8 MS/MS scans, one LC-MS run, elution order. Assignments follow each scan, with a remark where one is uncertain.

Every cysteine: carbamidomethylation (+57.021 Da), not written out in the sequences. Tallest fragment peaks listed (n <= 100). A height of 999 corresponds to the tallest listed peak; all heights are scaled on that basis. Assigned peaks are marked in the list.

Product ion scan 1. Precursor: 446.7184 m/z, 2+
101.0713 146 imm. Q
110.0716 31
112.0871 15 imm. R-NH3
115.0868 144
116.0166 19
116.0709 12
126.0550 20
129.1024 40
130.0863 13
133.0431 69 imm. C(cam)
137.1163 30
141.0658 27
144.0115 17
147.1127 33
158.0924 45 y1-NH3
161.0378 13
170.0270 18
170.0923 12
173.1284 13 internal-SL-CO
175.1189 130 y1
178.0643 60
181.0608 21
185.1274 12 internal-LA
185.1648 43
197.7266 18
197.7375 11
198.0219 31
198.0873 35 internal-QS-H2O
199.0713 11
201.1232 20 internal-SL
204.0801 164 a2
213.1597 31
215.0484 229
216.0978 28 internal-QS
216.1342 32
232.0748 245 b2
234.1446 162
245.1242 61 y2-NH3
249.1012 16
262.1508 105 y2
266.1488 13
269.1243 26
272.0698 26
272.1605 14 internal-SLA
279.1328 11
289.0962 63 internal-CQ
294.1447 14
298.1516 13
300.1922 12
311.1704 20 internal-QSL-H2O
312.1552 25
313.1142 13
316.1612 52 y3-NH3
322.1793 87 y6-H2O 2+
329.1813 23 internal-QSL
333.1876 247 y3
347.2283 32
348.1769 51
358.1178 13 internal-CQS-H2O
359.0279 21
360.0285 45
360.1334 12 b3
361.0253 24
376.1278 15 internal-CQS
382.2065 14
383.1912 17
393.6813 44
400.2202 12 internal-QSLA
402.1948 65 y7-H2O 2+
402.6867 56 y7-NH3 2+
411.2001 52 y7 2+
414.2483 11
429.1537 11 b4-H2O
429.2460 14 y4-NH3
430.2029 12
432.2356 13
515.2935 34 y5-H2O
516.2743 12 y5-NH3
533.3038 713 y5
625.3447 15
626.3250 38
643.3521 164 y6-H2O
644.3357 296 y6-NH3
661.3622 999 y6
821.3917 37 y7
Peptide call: ACQSLASR (confident, 99%)
Bonds covered: 6 of 7

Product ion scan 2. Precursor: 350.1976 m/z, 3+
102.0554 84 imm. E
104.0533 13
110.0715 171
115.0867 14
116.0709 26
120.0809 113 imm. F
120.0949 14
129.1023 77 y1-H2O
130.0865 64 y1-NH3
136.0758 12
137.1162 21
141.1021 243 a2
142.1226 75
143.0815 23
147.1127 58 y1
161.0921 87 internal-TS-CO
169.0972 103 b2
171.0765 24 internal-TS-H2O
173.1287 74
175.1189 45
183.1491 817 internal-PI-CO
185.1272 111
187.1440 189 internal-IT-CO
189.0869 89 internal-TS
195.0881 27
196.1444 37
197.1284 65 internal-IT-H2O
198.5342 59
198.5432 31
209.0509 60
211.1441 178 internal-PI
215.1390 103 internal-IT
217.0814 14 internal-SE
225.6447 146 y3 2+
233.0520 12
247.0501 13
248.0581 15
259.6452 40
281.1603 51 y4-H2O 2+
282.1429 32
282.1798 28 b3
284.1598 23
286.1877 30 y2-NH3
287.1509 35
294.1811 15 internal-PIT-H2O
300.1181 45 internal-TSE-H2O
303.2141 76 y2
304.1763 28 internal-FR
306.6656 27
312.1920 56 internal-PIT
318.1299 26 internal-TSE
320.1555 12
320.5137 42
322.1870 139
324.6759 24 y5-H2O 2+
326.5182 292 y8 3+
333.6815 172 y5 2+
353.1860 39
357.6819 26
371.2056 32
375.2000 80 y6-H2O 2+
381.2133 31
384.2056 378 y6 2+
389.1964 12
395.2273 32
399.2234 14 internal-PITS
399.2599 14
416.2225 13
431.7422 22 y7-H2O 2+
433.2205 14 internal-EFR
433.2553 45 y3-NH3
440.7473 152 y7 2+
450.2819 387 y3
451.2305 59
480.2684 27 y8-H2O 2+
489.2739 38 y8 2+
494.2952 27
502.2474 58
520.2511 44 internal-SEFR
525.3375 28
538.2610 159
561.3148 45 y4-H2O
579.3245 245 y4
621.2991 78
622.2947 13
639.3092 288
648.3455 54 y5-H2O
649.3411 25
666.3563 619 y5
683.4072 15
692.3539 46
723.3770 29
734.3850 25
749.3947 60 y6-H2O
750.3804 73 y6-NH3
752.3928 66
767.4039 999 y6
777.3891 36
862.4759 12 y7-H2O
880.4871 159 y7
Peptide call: APITSEFRK (confident, 99%)
Bonds covered: 8 of 8

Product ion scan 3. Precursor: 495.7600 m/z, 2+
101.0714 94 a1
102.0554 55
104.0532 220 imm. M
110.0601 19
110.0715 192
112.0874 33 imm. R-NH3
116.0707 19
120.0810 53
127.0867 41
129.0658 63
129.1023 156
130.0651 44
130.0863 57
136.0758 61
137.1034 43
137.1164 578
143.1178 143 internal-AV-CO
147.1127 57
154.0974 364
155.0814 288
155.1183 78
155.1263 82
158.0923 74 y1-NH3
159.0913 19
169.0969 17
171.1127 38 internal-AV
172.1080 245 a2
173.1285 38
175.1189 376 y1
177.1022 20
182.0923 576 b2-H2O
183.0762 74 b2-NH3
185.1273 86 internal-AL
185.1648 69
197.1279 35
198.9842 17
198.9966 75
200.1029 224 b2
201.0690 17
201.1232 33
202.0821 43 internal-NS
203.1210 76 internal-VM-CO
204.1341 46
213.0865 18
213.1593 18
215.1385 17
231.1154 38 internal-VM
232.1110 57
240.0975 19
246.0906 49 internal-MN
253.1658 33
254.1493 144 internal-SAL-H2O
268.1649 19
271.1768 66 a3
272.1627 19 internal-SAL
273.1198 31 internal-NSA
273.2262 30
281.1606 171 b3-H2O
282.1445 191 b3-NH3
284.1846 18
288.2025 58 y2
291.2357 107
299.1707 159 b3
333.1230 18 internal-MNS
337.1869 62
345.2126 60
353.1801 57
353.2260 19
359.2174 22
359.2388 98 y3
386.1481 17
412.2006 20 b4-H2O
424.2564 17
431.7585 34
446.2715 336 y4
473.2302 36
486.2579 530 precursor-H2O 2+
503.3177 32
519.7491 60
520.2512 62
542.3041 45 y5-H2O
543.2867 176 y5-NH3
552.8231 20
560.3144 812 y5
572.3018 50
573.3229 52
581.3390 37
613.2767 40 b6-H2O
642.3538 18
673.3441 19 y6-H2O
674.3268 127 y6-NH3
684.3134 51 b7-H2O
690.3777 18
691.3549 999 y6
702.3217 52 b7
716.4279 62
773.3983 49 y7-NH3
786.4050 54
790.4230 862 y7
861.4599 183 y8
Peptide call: QAVMNSALR with an M+1 precursor (probable, 90%)
Bonds covered: 8 of 8

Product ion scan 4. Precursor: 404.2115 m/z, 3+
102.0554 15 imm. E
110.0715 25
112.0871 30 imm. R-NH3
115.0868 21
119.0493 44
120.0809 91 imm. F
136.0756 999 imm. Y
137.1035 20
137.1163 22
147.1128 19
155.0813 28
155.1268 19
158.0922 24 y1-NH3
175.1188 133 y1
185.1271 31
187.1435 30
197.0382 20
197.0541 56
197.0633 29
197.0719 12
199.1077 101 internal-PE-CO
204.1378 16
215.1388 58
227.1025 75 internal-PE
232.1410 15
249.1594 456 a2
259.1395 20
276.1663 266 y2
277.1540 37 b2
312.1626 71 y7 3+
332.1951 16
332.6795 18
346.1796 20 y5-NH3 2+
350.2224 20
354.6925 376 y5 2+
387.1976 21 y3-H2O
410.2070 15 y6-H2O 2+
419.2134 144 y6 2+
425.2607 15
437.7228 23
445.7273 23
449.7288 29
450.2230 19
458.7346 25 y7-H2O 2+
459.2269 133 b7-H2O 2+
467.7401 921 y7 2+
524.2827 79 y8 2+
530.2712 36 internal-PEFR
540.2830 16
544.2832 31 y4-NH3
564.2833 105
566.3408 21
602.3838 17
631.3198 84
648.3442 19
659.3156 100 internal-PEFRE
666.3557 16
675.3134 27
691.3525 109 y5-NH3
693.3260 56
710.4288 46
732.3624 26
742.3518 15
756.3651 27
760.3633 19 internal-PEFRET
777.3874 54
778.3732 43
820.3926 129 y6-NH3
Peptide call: YLPEFRETR (confident, 99%)
Bonds covered: 6 of 8

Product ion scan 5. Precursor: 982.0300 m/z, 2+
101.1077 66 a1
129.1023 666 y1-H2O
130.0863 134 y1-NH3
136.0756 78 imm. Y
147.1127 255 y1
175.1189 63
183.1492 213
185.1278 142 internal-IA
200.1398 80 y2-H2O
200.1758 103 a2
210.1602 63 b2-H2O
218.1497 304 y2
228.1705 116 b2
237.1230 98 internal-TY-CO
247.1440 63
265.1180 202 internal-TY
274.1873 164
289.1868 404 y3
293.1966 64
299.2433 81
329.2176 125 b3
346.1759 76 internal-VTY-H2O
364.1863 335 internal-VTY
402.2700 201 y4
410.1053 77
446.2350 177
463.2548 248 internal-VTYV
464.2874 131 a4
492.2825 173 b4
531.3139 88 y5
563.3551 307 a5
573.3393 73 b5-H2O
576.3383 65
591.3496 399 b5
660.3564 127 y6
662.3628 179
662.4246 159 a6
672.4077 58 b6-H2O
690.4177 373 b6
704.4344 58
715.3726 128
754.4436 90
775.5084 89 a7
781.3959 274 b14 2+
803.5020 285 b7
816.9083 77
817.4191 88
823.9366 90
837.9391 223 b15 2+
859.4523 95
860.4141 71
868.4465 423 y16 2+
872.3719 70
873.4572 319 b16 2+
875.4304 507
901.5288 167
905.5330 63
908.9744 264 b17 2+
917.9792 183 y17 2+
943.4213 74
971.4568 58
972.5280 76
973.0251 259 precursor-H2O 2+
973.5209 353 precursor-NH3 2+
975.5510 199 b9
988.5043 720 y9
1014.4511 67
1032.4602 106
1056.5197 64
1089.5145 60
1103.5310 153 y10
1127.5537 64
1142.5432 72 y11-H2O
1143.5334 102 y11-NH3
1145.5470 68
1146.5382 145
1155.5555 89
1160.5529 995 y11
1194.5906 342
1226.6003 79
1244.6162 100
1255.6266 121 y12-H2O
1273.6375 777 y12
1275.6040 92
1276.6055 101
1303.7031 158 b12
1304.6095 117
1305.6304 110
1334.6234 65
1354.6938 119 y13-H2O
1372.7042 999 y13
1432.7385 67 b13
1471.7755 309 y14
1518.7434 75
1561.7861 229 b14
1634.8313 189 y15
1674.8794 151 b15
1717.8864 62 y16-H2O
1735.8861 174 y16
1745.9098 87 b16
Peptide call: KVTYVVIGDGRDEEIAAK (confident, 99%)
Bonds covered: 15 of 17

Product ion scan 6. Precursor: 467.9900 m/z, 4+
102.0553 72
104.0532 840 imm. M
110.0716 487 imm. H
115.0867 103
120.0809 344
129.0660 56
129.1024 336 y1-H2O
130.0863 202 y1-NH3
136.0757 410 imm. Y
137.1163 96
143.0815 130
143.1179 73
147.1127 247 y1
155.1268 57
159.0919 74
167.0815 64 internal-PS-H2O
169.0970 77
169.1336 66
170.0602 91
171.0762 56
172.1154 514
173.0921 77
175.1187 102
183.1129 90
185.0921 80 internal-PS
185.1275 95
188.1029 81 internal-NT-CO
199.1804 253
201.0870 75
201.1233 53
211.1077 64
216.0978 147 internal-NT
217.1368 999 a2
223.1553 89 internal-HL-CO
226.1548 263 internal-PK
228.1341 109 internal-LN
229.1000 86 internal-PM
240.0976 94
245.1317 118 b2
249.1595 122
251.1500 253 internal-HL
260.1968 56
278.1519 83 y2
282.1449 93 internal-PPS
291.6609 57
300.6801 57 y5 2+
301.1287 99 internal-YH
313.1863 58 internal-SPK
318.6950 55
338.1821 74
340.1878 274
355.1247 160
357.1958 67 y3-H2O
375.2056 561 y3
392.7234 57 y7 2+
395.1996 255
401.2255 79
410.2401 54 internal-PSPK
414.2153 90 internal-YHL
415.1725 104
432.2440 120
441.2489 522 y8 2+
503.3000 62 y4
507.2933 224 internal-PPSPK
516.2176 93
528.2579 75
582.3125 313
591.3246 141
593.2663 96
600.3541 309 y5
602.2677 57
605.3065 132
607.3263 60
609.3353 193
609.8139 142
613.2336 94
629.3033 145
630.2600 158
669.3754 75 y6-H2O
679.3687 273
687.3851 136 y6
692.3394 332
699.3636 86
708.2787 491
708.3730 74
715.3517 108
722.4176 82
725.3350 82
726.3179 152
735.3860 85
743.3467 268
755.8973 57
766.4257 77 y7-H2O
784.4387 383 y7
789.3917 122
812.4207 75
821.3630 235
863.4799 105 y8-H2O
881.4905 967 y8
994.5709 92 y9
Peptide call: MLNTN(+0.98)YHLPPSPKPMK (likely, 65%); MLN(+0.98)TNYHLPPSPKPMK (unlikely, 35%)
Same sequence; the site is what is uncertain.

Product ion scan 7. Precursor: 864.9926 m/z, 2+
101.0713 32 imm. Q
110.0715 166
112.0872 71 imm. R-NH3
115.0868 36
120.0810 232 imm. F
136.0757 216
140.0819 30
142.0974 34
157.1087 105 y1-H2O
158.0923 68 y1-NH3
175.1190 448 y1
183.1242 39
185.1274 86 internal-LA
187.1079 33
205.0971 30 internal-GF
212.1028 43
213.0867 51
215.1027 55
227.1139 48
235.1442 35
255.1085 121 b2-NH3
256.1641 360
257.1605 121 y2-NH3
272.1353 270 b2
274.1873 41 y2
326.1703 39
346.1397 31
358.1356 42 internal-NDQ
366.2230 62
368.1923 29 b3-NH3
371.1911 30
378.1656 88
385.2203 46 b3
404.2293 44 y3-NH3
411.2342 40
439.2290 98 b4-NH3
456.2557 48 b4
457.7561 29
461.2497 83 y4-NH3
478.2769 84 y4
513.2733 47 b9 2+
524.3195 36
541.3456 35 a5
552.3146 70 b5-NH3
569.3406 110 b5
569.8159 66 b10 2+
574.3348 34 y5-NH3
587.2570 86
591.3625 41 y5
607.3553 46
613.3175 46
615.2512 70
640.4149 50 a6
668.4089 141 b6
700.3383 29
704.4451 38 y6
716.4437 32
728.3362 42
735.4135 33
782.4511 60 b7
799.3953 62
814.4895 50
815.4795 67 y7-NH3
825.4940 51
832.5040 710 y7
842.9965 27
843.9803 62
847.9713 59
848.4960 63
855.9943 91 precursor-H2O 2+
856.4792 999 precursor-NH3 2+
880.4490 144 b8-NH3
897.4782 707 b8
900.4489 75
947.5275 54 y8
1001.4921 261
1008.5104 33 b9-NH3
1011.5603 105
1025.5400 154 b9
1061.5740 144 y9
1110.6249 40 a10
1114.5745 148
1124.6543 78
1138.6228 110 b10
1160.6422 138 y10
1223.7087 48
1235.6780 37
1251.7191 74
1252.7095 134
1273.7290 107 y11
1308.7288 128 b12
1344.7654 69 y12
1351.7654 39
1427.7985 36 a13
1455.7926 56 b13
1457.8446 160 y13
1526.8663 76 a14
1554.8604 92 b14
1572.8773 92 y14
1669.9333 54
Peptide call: RDLALVNDQLLGFVR (confident, 99%)
Bonds covered: 14 of 14

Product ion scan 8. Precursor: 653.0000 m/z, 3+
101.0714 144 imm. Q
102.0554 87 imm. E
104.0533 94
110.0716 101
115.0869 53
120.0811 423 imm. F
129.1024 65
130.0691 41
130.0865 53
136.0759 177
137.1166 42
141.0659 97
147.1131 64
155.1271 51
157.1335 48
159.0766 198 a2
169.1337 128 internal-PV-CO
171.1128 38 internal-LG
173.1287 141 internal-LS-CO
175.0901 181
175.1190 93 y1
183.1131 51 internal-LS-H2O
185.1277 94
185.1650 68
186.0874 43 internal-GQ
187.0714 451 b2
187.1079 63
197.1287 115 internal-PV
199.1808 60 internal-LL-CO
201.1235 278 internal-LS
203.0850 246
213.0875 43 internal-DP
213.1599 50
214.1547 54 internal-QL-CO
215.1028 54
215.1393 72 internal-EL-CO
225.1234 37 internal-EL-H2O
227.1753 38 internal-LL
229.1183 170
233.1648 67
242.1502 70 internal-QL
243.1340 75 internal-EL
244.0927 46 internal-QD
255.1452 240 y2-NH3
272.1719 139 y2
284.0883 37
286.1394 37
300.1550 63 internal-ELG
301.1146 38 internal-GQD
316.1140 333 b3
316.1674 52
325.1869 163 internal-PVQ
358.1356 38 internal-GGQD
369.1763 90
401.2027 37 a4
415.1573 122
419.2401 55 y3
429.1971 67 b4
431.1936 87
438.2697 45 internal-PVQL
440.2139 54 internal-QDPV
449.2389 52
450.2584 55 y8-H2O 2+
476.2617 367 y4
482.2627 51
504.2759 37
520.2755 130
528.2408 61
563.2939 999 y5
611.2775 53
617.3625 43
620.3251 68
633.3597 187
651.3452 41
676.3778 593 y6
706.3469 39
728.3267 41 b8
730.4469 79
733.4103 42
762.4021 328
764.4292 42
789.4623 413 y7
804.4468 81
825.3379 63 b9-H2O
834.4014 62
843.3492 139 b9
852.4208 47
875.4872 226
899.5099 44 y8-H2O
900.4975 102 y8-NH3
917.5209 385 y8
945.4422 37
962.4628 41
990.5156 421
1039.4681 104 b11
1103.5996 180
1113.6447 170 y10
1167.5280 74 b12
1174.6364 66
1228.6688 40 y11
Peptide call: GEELGGGQDPVQLLSGFPR with an M+1 precursor (probable, 90%)
Bonds covered: 13 of 18

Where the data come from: Species sampled: Homo sapiens. Experimental condition: strain: HEK293; material: cells; extract: total proteome; method: SILAC labelling; fraction: 03. The protease here was trypsin. Dissociation method: HCD.